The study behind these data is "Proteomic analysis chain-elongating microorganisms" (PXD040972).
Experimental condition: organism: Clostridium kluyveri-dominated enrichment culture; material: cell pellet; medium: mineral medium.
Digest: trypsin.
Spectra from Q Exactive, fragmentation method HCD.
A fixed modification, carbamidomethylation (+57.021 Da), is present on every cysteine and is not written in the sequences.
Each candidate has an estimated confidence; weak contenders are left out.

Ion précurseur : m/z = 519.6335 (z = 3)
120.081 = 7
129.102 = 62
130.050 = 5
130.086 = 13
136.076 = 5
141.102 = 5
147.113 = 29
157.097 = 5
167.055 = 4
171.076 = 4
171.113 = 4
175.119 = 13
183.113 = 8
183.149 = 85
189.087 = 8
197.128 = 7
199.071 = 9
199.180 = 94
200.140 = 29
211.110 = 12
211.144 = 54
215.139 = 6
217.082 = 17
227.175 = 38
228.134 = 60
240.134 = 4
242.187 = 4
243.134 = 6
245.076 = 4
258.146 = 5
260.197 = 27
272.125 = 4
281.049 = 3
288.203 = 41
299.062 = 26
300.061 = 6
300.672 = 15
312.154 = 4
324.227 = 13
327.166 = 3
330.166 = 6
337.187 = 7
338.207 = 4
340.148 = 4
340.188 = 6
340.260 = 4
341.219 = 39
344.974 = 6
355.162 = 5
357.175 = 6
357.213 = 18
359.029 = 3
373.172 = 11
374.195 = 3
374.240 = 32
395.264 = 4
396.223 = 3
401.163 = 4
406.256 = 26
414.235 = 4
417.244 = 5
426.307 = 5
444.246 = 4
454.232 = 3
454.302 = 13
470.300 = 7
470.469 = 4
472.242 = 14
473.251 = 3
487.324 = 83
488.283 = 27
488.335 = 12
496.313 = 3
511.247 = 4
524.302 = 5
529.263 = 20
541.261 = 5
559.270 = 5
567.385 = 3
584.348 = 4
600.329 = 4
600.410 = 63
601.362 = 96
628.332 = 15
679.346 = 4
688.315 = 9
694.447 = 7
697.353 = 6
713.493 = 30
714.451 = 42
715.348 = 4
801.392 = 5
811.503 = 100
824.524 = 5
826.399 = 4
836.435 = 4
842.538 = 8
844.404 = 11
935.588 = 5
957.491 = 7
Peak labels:
| m/z | ion |
|---|---|
| 129.102 | a2 |
| 130.086 | y1-NH3 |
| 147.113 | y1 |
| 157.097 | b2 |
| 242.187 | y2-H2O |
| 260.197 | y2 |
| 312.154 | int(SEL-H2O) |
| 330.166 | int(SEL) |
| 340.260 | int(LIL) |
| 341.219 | int(ILN) |
| 355.162 | int(KED-H2O) |
| 357.213 | y3-NH3 |
| 373.172 | int(KED) |
| 374.240 | y3 |
| 396.223 | b4-H2O |
| 414.235 | b4 |
| 454.302 | int(LILN) |
| 470.300 | y4-NH3 |
| 472.242 | int(VKED) |
| 487.324 | y4 |
| 511.247 | b5-H2O |
| 529.263 | b5 |
| 600.410 | y5 |
| 628.332 | b6 |
| 697.353 | b7-H2O |
| 713.493 | y6 |
| 824.524 | y7-H2O |
| 826.399 | b8-H2O |
| 842.538 | y7 |
| 844.404 | b8 |
| 957.491 | b9 |
Candidates: {"GVKEDVSELILNIK": "99%"}
PTMs: none; Calculated mass: 1555.8821 Da; Precursor mass error: -2.2 ppm; Cleavages seen: 11 of 13; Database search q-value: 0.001; Measured neutral mass: 1555.879 Da